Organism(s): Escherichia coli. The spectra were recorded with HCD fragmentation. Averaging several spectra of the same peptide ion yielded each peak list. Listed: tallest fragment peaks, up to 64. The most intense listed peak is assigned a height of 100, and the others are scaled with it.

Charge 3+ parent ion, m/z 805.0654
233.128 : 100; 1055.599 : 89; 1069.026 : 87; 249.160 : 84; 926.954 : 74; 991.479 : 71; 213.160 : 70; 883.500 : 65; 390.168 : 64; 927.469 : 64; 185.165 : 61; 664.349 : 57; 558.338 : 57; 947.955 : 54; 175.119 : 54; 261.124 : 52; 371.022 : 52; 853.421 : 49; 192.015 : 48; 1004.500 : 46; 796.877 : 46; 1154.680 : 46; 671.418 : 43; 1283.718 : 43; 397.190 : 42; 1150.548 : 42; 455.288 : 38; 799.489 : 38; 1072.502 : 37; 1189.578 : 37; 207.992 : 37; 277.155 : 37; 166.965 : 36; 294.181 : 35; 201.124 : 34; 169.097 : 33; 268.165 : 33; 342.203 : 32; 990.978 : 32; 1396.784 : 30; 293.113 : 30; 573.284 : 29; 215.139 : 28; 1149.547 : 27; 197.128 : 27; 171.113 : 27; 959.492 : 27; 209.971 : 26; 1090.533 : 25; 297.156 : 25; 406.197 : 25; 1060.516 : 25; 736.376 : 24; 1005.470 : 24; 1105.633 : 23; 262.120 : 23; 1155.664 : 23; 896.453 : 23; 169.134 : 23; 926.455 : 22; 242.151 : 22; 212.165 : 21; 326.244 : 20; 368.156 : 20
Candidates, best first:
1. LYELCEIAREELTNGGYNIGR (90%)
Matched intensity: 18%
Cleavages seen: 6 of 20
Assignments: y1 at 175.119 | y7 at 736.376 | y17(2+) at 947.955 | y18(2+) at 1004.500 | y19(2+) at 1069.026 | y20(2+) at 1150.548 | b2 at 277.155 | b3 at 406.197 | y19-17(2+) at 1060.516 | a2 at 249.160